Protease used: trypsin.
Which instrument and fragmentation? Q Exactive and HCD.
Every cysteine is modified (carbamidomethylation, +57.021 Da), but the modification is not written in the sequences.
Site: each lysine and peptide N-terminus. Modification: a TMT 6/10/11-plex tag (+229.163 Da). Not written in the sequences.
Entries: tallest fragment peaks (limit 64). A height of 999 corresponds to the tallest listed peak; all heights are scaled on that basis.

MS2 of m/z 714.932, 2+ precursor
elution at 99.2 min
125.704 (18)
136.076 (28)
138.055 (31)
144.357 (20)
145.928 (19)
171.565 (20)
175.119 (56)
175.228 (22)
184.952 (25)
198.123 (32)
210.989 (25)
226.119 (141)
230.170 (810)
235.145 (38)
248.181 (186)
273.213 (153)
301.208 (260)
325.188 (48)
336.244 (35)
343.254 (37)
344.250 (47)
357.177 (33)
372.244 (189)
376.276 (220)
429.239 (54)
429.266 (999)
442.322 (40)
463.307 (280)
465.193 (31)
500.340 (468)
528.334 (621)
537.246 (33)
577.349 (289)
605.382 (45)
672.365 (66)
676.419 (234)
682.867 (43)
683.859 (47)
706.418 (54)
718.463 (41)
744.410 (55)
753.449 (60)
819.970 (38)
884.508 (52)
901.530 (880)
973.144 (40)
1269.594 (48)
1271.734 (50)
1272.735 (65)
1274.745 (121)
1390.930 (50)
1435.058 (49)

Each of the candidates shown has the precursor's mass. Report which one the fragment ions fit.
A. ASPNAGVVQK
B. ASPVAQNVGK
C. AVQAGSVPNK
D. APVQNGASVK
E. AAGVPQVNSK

E, AAGVPQVNSK.

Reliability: confident, 99%
Assigned peaks: PQ-CO internal at 198.12, PQ internal at 226.12, tag ion at 230.17, a1 at 273.21, b1 at 301.21, VPQ internal at 325.19, a2 at 344.25, b2 at 372.24, y1 at 376.28, b3 at 429.27, y2 at 463.31, a4 at 500.34, b4 at 528.33, y3 at 577.35, y4 at 676.42, p-NH3++ at 706.42, b6 at 753.45, y6-NH3 at 884.51, y6 at 901.53